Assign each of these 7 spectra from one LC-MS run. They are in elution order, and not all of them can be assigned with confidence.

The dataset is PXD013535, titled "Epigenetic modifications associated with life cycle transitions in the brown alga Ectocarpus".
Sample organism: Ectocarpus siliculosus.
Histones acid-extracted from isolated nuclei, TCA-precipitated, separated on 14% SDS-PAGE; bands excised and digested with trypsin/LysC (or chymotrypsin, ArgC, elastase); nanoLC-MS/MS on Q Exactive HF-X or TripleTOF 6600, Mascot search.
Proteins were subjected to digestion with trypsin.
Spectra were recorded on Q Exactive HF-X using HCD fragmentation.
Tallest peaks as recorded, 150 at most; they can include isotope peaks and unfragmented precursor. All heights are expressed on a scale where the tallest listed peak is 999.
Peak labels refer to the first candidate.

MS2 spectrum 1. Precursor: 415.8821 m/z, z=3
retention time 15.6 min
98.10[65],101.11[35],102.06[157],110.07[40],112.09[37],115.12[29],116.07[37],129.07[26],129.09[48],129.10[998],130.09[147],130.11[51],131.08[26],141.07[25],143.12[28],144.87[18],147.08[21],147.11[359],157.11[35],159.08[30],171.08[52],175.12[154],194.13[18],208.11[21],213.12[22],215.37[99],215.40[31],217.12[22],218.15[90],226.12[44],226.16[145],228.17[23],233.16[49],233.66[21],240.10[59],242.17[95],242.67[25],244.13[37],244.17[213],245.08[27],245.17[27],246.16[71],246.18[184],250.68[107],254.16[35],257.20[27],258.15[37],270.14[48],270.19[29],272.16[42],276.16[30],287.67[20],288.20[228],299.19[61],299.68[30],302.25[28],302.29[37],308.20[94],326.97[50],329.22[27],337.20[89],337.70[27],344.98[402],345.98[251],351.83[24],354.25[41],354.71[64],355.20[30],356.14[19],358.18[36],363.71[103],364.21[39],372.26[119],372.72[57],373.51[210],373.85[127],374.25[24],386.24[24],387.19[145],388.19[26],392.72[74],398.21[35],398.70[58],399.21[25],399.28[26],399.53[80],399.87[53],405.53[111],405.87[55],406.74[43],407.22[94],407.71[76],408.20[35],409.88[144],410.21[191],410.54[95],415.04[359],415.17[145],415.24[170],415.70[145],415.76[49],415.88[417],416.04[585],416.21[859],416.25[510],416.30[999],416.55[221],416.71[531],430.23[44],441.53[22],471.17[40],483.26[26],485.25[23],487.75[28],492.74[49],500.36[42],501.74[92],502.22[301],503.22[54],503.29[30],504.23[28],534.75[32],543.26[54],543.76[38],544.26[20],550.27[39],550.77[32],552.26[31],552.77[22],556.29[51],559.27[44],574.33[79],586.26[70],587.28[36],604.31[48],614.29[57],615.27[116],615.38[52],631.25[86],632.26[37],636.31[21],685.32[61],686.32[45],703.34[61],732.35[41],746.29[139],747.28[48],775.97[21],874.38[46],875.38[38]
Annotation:
147.11,y1 +K
244.17,y2 +P
372.26,y3 +K
500.36,y4 +K
250.68,y4(2+)
615.38,y5 +D
308.20,y5(2+)
372.72,y6(2+) +E
430.23,y7(2+) +D
487.75,y8(2+) +D
559.27,y9(2+) +E(me)
272.16,b2 +KE(me)
387.19,b3 +D
502.22,b4 +D
631.25,b5 +E
746.29,b6 +D
874.38,b7 +K
501.74,b8(2+) +K
550.27,b9(2+) +P
129.10,y1-H2O
130.09,y1-NH3
226.16,y2-H2O
354.25,y3-H2O
242.17,y4-NH3(2+)
299.19,y5-H2O(2+)
299.68,y5-NH3(2+)
363.71,y6-H2O(2+)
492.74,b8-H2O(2+)
101.11,a1
409.88,p-H2O(3+)
410.21,p-NH3(3+)
415.88,p(3+)
102.06,imm. E
130.11,y1-H2O+i
242.67,y4-NH3(2+)+i
245.17,y2+i
364.21,y6-H2O(2+)+i
388.19,b3+i
503.22,b4+i
550.77,b9(2+)+i
632.26,b5+i
747.28,b6+i
875.38,b7+i
Peptide call: KE(me)DDEDKKPK
Match probability: 0.55
Alternatives: K(me)EDDEDKKPK (prob. 0.25); KED(me)DEDKKPK (prob. 0.10)
Localization is not certain.
Protein match: Eukaryotic translation initiation factor 5B (EIF5B, D8LKY1); Location: 143-152

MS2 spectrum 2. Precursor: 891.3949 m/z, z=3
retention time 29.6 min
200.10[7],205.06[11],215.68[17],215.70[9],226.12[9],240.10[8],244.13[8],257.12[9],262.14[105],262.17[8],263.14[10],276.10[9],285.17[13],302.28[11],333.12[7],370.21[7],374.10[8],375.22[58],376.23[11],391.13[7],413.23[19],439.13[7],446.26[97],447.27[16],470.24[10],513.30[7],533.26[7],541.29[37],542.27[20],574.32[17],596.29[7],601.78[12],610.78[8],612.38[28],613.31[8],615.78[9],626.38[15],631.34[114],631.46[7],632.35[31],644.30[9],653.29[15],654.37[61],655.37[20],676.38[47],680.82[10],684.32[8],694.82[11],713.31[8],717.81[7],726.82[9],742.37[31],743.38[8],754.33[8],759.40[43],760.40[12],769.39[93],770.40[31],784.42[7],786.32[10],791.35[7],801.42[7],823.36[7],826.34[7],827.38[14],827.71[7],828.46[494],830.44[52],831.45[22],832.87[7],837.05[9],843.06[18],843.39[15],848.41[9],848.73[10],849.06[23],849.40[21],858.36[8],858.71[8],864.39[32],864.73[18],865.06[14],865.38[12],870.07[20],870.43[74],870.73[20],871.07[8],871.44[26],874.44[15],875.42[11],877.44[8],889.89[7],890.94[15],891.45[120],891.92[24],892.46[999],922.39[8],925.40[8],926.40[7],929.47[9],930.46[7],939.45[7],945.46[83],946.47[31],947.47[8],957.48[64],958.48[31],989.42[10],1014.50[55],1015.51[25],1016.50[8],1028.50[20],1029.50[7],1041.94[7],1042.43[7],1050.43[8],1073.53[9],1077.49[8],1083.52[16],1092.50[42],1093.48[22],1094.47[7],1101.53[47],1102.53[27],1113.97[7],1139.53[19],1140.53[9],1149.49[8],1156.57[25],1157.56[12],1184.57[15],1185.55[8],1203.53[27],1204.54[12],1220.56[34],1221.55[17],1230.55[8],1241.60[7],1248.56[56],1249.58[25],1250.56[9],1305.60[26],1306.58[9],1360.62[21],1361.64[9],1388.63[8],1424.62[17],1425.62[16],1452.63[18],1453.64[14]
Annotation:
262.14,y2 +DK
375.22,y3 +L
446.26,y4 +A
574.32,y5 +Q
631.34,y6 +G
759.40,y7 +Q
830.44,y8 +A
945.46,y9 +D
1092.50,y10 +M(ox)
1220.56,y11 +Q
610.78,y11(2+)
786.32,y14(2+) +M(diox)GM
858.36,y16(2+) +GS
285.17,b2 +RQ
413.23,b3 +Q
541.29,b4 +Q
654.37,b5 +L
769.39,b6 +D
870.43,b7 +T
957.48,b8 +S
1014.50,b9 +G
1101.53,b10 +S
1452.63,b13 +M(diox)GM
726.82,b13(2+)
1113.97,b20(2+)
1149.49,b21(2+) +A
244.13,y2-H2O
742.37,y7-NH3
1028.50,y10-CH4SO
1203.53,y11-NH3
601.78,y11-H2O(2+)
754.33,y14-CH4SO(2+)
470.24,b8-H2O(2+)
1083.52,b10-H2O
542.27,b10-H2O(2+)
717.81,b13-H2O(2+)
626.38,a5
1073.53,a10
870.07,p-CH4SO(3+)
200.10,AQ internal
257.12,QQ internal
276.10,QM(ox) internal
370.21,QQL internal
391.13,QM(ox)D internal
439.13,SM(diox)GM internal
263.14,y2+i
376.23,y3+i
447.27,y4+i
632.35,y6+i
655.37,b5+i
743.38,y7-NH3+i
760.40,y7+i
770.40,b6+i
831.45,y8+i
946.47,y9+i
947.47,y9+2i
958.48,b8+i
1015.51,b9+i
1016.50,b9+2i
1029.50,y10-CH4SO+i
1102.53,b10+i
1204.54,y11-NH3+i
1453.64,b13+i
Peptide call: RQQQLDTSGSM(diox)GMQM(ox)DAQGQALDK
Match probability: 0.60
Alternatives: RQQQLDTSGSMGM(diox)QM(ox)DAQGQALDK (prob. 0.30)
Localization is not certain.
Protein match: Probable membrane-associated 30 kDa protein, chloroplast (Esi_0211_0017, D7FR71); Location: 224-247

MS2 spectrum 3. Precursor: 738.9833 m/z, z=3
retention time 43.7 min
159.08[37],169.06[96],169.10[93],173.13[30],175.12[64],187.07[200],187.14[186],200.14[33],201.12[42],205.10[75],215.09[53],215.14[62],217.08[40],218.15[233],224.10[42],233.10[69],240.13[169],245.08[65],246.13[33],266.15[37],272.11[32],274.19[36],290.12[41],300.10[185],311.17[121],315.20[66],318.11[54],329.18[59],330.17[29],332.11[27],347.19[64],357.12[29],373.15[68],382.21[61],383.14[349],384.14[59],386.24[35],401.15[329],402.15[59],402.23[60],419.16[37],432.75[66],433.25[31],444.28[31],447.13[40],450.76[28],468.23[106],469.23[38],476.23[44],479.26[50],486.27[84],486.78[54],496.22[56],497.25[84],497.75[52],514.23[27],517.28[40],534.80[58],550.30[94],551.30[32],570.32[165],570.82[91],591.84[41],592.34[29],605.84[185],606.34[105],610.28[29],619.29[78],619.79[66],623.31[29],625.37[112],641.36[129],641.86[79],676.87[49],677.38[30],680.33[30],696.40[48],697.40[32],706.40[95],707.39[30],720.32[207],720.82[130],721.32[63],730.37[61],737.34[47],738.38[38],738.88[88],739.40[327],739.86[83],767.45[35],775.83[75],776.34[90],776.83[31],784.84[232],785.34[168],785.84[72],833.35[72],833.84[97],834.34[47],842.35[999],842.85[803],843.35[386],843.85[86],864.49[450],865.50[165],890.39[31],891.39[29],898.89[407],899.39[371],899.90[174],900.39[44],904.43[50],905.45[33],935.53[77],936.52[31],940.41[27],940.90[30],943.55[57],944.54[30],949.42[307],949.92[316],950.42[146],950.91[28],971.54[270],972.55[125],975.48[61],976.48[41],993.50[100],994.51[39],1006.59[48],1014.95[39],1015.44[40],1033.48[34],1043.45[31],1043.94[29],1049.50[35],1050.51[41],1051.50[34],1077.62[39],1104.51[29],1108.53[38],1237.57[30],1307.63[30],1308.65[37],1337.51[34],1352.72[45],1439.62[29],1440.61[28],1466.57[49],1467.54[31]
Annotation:
218.15,y2 +AK
347.19,y3 +E
476.23,y4 +E
623.31,y5 +F
737.34,y6 +N
993.50,y8 +NK(me)
497.25,y8(2+)
1108.53,y9 +D
1237.57,y10 +E
619.29,y10(2+)
1439.62,y12 +SD
720.32,y12(2+)
784.84,y13(2+) +E
842.35,y14(2+) +D
898.89,y15(2+) +I
949.42,y16(2+) +T
1014.95,y17(2+) +M
1043.45,y18(2+) +G
187.07,b2 +EG
318.11,b3 +M
419.16,b4 +T
200.14,y2-H2O
201.12,y2-NH3
329.18,y3-H2O
330.17,y3-NH3
975.48,y8-H2O
610.28,y10-H2O(2+)
775.83,y13-H2O(2+)
833.35,y14-H2O(2+)
833.84,y14-NH3(2+)
890.39,y15-NH3(2+)
940.41,y16-H2O(2+)
169.06,b2-H2O
300.10,b3-H2O
401.15,b4-H2O
514.23,b5-H2O
159.08,a2
290.12,a3
187.14,TI-CO internal
205.10,MT-CO internal
215.09,MT-H2O internal
215.14,TI internal
217.08,ES internal
233.10,MT internal
245.08,DE internal
332.11,DES internal
447.13,DESD internal
402.15,b4-H2O+i
497.75,y8(2+)+i
619.79,y10(2+)+i
720.82,y12(2+)+i
721.32,y12(2+)+2i
776.34,y13-H2O(2+)+i
776.83,y13-H2O(2+)+2i
785.34,y13(2+)+i
785.84,y13(2+)+2i
842.85,y14(2+)+i
843.35,y14(2+)+2i
843.85,y14(2+)+3i
899.39,y15(2+)+i
899.90,y15(2+)+2i
949.92,y16(2+)+i
950.42,y16(2+)+2i
976.48,y8-H2O+i
994.51,y8+i
1015.44,y17(2+)+i
1043.94,y18(2+)+i
Peptide call: EGMTIDESDEDNK(me)NFEEAK
Match probability: 0.85
Alternatives: another sequence or form (prob. 0.15)
Molecular formula: C90H139N23O40S; Theoretical neutral mass: 2213.9270 Da; Precursor mass error: +0.5 ppm; Protein match: Heat shock protein 90 (HSP2, D7FJU9); Location: 530-548

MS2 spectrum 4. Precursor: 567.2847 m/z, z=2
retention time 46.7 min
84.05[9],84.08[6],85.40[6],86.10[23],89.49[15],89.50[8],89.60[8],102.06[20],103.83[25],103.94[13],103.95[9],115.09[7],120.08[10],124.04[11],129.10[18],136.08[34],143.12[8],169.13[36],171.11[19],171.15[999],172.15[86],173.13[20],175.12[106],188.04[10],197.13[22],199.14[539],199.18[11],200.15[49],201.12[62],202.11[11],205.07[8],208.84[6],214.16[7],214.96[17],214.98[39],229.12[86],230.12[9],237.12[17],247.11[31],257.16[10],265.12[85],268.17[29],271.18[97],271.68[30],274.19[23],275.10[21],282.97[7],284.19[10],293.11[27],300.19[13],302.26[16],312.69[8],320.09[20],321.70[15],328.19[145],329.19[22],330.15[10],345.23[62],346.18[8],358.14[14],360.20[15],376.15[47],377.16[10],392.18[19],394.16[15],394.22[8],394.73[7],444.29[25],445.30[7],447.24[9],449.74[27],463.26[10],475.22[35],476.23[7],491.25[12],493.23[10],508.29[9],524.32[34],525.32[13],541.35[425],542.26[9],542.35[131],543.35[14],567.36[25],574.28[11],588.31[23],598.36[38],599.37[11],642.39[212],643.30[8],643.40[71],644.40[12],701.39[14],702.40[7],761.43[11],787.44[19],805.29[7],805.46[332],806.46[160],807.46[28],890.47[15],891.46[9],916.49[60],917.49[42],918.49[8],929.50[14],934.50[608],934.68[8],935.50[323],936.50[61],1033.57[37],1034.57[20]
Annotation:
175.12,y1 +R
360.20,y3 +GQ
475.22,y4 +D
588.31,y5 +L
701.39,y6 +I
929.50,y8 +DL
205.07,b2 +GM(ox)
320.09,b3 +D
84.05,imm. Q-NH3
86.10,imm. L/I
Peptide call: GM(ox)DLILDGQR
Match probability: 0.75
Alternatives: another sequence or form (prob. 0.25)

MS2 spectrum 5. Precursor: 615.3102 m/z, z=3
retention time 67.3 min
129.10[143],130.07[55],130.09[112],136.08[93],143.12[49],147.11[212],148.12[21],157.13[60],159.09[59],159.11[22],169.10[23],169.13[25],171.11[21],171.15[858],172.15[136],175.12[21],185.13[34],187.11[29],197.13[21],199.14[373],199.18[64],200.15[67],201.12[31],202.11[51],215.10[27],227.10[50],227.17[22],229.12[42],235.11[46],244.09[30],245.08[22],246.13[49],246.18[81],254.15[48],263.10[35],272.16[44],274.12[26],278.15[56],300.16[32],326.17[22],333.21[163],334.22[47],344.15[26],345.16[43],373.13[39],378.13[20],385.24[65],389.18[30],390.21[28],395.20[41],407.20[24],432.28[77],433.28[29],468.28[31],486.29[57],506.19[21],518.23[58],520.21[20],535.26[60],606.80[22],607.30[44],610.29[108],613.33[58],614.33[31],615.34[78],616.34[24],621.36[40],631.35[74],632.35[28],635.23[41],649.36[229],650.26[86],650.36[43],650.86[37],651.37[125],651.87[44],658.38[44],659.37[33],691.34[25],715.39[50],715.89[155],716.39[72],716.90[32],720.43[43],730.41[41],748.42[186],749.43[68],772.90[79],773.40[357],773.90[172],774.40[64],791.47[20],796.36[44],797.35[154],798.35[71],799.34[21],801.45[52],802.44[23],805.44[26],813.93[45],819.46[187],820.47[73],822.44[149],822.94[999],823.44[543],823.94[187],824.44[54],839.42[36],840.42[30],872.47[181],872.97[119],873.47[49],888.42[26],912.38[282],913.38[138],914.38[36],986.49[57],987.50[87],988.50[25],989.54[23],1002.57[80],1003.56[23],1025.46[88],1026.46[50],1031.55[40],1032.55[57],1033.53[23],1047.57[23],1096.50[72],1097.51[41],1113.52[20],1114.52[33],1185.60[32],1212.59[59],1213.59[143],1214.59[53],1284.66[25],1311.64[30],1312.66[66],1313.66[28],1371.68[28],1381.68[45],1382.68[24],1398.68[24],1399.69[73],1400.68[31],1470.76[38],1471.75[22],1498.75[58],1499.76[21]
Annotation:
147.11,y1 +K
278.15,y2 +M
407.20,y3 +E
535.26,y4 +Q
797.35,y6 +FD
912.38,y7 +D
1025.46,y8 +L
1096.50,y9 +A
272.16,b2 +EK(me)
385.24,b3 +L
486.29,b4 +T
649.36,b5 +Y
748.42,b6 +V
819.46,b7 +A
1047.57,b9 +LD
129.10,y1-H2O
130.09,y1-NH3
389.18,y3-H2O
518.23,y4-NH3
254.15,b2-H2O
468.28,b4-H2O
631.35,b5-H2O
730.41,b6-H2O
801.45,b7-H2O
802.44,b7-NH3
621.36,a5
720.43,a6
791.47,a7
300.16,ALD internal
373.13,DQE internal
378.13,DFD internal
506.19,DFDQ internal
520.21,FDQE internal
136.08,imm. Y
148.12,y1+i
632.35,b5-H2O+i
650.36,b5+i
749.43,b6+i
798.35,y6+i
820.47,b7+i
913.38,y7+i
914.38,y7+2i
1026.46,y8+i
1097.51,y9+i
Peptide call: EK(me)LTYVALDFDQEMK
Match probability: 0.60
Alternatives: E(me)KLTYVALDFDQEMK (prob. 0.30)
Localization is not certain.
Protein match: Actin (ACT1, D7FQK6); Location: 215-229

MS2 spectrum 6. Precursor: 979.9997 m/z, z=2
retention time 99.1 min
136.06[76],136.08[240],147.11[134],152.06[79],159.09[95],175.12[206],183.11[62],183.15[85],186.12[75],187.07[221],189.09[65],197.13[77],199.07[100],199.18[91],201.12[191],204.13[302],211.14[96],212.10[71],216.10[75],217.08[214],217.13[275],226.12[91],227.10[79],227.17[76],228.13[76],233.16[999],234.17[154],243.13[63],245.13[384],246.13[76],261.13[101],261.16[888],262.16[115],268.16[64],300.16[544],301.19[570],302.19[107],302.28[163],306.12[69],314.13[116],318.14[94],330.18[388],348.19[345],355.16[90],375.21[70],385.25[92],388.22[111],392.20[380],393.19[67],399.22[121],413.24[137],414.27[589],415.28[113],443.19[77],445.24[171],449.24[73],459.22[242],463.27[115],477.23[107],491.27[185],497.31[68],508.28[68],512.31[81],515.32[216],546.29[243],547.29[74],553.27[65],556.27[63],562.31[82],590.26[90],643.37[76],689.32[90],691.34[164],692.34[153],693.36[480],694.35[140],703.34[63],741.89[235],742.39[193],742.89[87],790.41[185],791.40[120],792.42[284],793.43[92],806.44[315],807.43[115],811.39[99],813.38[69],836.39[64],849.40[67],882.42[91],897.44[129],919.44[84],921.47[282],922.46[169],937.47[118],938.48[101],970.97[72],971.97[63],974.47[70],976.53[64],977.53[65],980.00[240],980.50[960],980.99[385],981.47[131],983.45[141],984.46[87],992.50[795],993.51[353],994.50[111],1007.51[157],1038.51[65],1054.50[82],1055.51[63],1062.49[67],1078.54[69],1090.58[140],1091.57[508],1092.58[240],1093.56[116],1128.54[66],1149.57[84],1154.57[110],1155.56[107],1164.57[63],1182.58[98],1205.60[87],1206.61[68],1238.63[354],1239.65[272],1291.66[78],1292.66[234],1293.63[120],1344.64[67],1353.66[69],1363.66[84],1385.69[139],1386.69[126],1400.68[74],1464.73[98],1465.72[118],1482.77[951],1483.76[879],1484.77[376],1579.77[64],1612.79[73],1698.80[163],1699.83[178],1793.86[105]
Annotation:
147.11,y1 +K
204.13,y2 +G
301.19,y3 +P
388.22,y4 +S
445.24,y5 +G
546.29,y6 +T
693.36,y7 +F
792.42,y8 +V
921.47,y9 +E
992.50,y10 +A
1091.57,y11 +V
1238.63,y12 +F
1385.69,y13 +F
1482.77,y14 +P
741.89,y14(2+)
1698.80,y16 +SQ(deam)
261.16,b2 +FL
348.19,b3 +S
477.23,b4 +Q(deam)
1038.51,b9
186.12,y2-H2O
1464.73,y14-H2O
1465.72,y14-NH3
330.18,b3-H2O
459.22,b4-H2O
556.27,b5-H2O
703.34,b6-H2O
1149.57,b10-H2O
233.16,a2
449.24,a4
980.00,p(2+)
183.11,LS-H2O internal
189.09,SQ(deam)-CO internal
199.07,SQ(deam)-H2O internal
201.12,LS internal
217.08,SQ(deam) internal
217.13,PF-CO internal
227.10,Q(deam)P internal
245.13,PF internal
300.16,VAE internal
314.13,SQ(deam)P internal
392.20,PFF internal
399.22,VAEV internal
691.34,PFFVAE internal
234.17,a2+i
246.13,PF internal+i
262.16,b2+i
302.19,y3+i
547.29,y6+i
694.35,y7+i
742.39,y14(2+)+i
742.89,y14(2+)+2i
793.43,y8+i
993.51,y10+i
994.50,y10+2i
1092.58,y11+i
1386.69,y13+i
1483.76,y14+i
1484.77,y14+2i
Peptide call: FLSQ(deam)PFFVAEVFTGSPGK
Match probability: 0.99
Molecular formula: C95H135N19O26; Theoretical neutral mass: 1957.9826 Da; Precursor mass error: +1.2 ppm; Protein match: ATP synthase subunit beta, chloroplastic (atpB, D1J7B4); Location: 419-436

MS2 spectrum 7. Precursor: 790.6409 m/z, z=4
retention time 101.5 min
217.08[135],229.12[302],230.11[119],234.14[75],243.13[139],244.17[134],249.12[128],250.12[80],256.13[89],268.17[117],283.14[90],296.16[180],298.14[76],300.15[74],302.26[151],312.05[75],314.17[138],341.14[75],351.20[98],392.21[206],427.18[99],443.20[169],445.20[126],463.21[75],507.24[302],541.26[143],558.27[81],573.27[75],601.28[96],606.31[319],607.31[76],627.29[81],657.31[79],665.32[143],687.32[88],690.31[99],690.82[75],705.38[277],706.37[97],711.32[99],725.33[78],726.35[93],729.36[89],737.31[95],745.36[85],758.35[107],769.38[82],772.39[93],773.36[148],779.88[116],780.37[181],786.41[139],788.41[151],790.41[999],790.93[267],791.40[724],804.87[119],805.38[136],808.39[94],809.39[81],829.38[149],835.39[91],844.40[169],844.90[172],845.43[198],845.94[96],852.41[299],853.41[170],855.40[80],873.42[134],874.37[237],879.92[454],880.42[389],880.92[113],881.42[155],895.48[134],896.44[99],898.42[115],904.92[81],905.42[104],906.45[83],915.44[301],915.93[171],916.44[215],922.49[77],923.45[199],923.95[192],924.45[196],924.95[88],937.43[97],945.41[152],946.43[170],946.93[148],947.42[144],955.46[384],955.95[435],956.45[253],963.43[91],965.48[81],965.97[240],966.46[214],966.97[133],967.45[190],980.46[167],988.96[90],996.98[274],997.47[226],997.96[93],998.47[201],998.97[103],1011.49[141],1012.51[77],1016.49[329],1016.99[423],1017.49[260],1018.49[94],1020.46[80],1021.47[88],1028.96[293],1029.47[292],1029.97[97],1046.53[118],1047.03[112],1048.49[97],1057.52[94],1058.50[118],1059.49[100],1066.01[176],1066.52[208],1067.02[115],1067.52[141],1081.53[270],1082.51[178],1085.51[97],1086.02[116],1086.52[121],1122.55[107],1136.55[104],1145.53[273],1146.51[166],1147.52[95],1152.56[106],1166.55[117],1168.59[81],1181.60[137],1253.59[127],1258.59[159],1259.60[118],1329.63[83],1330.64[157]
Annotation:
737.31,y6
874.37,y7 +H
945.41,y8 +A
1058.50,y9 +L
1145.53,y10 +S
573.27,y10(2+)
1258.59,y11 +L
1329.63,y12 +A
665.32,y12(2+)
729.36,y13(2+) +Q
779.88,y14(2+) +T
844.40,y15(2+) +E
879.92,y16(2+) +A
915.44,y17(2+) +A
965.97,y18(2+) +T
1016.49,y19(2+) +T
1066.01,y20(2+) +V
1122.55,y21(2+) +I
229.12,b2 +DI
445.20,b4 +SE
558.27,b5 +L
687.32,b6 +E
758.35,b7 +A
829.38,b8 +A
1330.64,b13
835.39,y15-H2O(2+)
906.45,y17-H2O(2+)
1057.52,y20-NH3(2+)
298.14,b3-H2O
427.18,b4-H2O
898.42,b9-H2O
1011.49,b10-H2O
230.11,AAS internal
296.16,LEA-H2O internal
314.17,LEA internal
780.37,y14(2+)+i
844.90,y15(2+)+i
880.42,y16(2+)+i
880.92,y16(2+)+2i
881.42,y16(2+)+3i
915.93,y17(2+)+i
916.44,y17(2+)+2i
966.46,y18(2+)+i
966.97,y18(2+)+2i
1012.51,b10-H2O+i
1016.99,y19(2+)+i
1017.49,y19(2+)+2i
1059.49,y9+i
1259.60,y11+i
Peptide call: DISELEAASIVTTAAETQALSLAHASEC(cam)E(me)K
Match probability: 0.40
Alternatives: DISELEAASIVTTAAETQALSLAHASE(me)C(cam)EK (prob. 0.40); DISELEAASIVTTAAETQALSLAHASEC(cam)EK(me) (prob. 0.10)
Localization is not certain.
Protein match: Gamma carbonic anhydrase (Esi_0011_0163, D8LCQ8); Location: 185-214